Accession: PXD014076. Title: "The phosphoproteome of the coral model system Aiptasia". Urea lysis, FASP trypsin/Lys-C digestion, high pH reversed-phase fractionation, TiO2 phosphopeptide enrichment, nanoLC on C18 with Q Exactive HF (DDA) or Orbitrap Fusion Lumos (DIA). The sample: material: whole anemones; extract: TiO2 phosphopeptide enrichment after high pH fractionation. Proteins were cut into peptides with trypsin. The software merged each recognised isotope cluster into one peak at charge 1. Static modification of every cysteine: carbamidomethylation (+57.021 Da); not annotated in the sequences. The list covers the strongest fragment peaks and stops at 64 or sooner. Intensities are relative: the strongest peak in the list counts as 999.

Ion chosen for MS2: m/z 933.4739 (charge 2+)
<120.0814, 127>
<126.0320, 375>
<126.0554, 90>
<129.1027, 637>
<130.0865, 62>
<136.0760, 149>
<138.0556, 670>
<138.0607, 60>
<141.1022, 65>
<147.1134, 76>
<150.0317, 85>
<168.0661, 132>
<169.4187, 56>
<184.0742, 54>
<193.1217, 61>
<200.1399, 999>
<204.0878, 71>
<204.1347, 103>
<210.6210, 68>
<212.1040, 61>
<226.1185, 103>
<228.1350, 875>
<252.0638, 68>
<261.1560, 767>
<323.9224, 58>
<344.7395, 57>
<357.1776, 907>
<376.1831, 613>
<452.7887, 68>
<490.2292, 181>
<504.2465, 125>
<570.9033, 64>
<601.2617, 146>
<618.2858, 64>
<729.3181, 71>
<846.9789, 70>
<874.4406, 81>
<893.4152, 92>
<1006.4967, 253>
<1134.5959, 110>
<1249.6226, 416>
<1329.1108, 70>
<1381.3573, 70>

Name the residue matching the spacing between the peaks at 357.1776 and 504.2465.
The spacing comes out at 147.0689. That corresponds to phenylalanine (F), residue mass 147.0684.

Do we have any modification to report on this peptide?
Yes. Modification(s): deamidation on N13.

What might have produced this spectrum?
NLEFIDKLFQQNN(deam)GGK, 0.98

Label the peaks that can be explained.
120.0814 is imm(F) | 129.1027 is y1-H2O | 130.0865 is y1-NH3 | 147.1134 is y1 | 200.1399 is a2 | 204.1347 is y2 | 228.1350 is b2 | 261.1560 is y3 | 357.1776 is b3 | 376.1831 is y4 | 490.2292 is y5 | 504.2465 is b4 | 601.2617 is y6-NH3 | 618.2858 is y6 | 729.3181 is y7-NH3 | 893.4152 is y8 | 1006.4967 is y9 | 1134.5959 is y10 | 1249.6226 is y11